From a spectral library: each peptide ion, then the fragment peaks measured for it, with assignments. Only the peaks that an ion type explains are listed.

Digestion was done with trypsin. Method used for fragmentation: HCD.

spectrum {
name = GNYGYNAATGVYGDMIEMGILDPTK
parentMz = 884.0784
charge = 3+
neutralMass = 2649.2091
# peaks
- 172.071 [6] [b2]
- 199.107 [5] [internal PT]
- 215.139 [5] [internal IE-CO]
- 243.134 [6] [internal IE]
- 248.160 [9] [y2]
- 258.144 [6] [internal TGV]
- 301.150 [6] [internal AATG]
- 327.202 [9] [y3-H2O]
- 335.134 [6] [b3]
- 336.119 [21] [internal YGD]
- 345.213 [100] [y3]
- 375.129 [8] [b4-NH3]
- 392.156 [5] [b4]
- 442.229 [4] [y4-H2O]
- 460.240 [53] [y4]
- 555.220 [5] [b5]
- 573.324 [32] [y5]
- 652.236 [6] [b6-NH3]
- 686.407 [15] [y6]
- 723.273 [10] [b7-NH3]
- 740.299 [10] [b7]
- 743.429 [72] [y7]
- 794.311 [13] [b8-NH3]
- 874.469 [55] [y8]
- 895.361 [6] [b9-NH3]
- 912.382 [5] [b9]
- 951.393 [5] [b10-H2O]
- 969.404 [7] [b10]
- 985.502 [10] [y9-H2O]
- 1003.511 [83] [y9]
- 1050.462 [12] [b11-H2O]
- 1051.451 [13] [b11-NH3]
- 1068.473 [18] [b11]
- 1116.595 [37] [y10]
- 1231.540 [5] [b12]
- 1247.634 [10] [y11]
- 1362.658 [8] [y12]
- 1403.583 [22] [b14]
- 1419.684 [19] [y13]
- 1517.604 [5] [b15-NH3]
- 1534.624 [11] [b15]
- 1582.746 [13] [y14]
}
Chance of being right: 99%

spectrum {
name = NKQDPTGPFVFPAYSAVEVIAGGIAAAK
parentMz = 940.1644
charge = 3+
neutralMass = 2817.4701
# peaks
- 169.097 [17] [internal PA]
- 218.150 [14] [y2]
- 229.118 [10] [internal VE]
- 245.128 [10] [internal PF]
- 289.187 [18] [y3]
- 299.171 [8] [internal IAGG]
- 316.165 [10] [internal FPA]
- 332.160 [19] [internal PAY]
- 360.224 [26] [y4]
- 419.192 [8] [internal PAYS]
- 486.230 [18] [b4]
- 490.229 [11] [internal PAYSA]
- 530.330 [19] [y6]
- 542.775 [8] [b10++]
- 587.351 [97] [y7]
- 589.297 [11] [internal PAYSAV]
- 599.318 [14] [internal PTGPFV]
- 616.308 [8] [b11++]
- 658.388 [92] [y8]
- 684.331 [8] [b6]
- 700.352 [9] [b13++]
- 741.352 [9] [b7]
- 771.472 [98] [y9]
- 781.885 [9] [b14++]
- 782.387 [11] [b14++ iso1]
- 816.396 [10] [b15-H2O++]
- 825.399 [10] [b15++]
- 851.914 [19] [b16-H2O++]
- 852.415 [23] [b16-H2O++ iso1]
- 860.919 [20] [b16++]
- 861.420 [29] [b16++ iso1]
- 870.540 [69] [y10]
- 910.454 [16] [b17++]
- 966.469 [8] [b18-NH3++]
- 974.974 [19] [b18++]
- 975.476 [25] [b18++ iso1]
- 981.569 [9] [y11-H2O]
- 985.473 [17] [b9]
- 999.582 [100] [y11]
- 1024.510 [7] [b19++]
- 1084.541 [52] [b10]
- 1098.650 [58] [y12]
- 1169.687 [25] [y13]
- 1214.588 [11] [b11-NH3]
- 1231.609 [75] [b11]
- 1256.719 [34] [y14]
- 1399.698 [18] [b13]
- 1419.781 [13] [y15]
- 1562.762 [8] [b14]
- 1563.765 [9] [b14 iso1]
- 1587.871 [25] [y17]
}
Chance of being right: 99%

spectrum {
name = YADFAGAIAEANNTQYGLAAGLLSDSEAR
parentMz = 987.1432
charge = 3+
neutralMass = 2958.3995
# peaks
- 175.118 [12] [y1]
- 235.107 [5] [b2]
- 242.149 [6] [internal GAI]
- 246.155 [12] [y2]
- 350.134 [11] [b3]
- 375.198 [5] [y3]
- 405.176 [8] [internal ADFA]
- 462.230 [22] [y4]
- 568.238 [9] [b5]
- 577.257 [19] [y5]
- 625.261 [5] [b6]
- 664.288 [54] [y6]
- 696.298 [22] [b7]
- 777.372 [48] [y7]
- 781.388 [5] [a8]
- 809.382 [28] [b8]
- 880.417 [13] [b9]
- 890.455 [19] [y8]
- 947.477 [100] [y9]
- 1009.461 [10] [b10]
- 1018.514 [67] [y10]
- 1062.488 [7] [b11-H2O]
- 1089.551 [52] [y11]
- 1202.633 [10] [y12]
- 1259.654 [36] [y13]
- 1422.718 [19] [y14]
}
Chance of being right: 99%